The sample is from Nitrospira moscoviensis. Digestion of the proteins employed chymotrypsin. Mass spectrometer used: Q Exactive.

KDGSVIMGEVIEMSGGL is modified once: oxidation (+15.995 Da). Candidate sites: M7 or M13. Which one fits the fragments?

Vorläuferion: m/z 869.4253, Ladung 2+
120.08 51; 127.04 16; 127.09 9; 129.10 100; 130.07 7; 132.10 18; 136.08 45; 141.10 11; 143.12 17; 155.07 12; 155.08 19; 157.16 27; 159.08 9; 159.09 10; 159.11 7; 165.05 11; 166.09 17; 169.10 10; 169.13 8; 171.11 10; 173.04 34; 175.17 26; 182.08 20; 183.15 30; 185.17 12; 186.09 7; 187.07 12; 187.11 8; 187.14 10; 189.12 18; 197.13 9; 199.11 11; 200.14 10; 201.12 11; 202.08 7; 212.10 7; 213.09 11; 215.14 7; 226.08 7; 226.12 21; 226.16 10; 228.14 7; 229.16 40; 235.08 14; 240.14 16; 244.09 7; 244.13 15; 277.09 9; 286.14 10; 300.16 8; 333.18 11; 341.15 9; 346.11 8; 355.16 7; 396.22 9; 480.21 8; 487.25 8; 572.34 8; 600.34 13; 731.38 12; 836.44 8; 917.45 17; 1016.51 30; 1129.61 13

The modification must be on M13, not on M7, to fit b9 at 917.45, b10 at 1016.51 and b11 at 1129.61. The modification sits at M13, so the peptide is KDGSVIMGEVIEM[Oxidation]SGGL.

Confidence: near certain
Marked peaks: 1016.51 -> b10, 226.12 -> b2-H2O, 132.10 -> y1, 189.12 -> y2, 917.45 -> b9, 244.13 -> b2, 1129.61 -> b11, 600.34 -> b6, 731.38 -> b7, 333.18 -> y4, 171.11 -> y2-H2O, 480.21 -> y5, 487.25 -> b5, 572.34 -> a6, 228.14 -> y3-H2O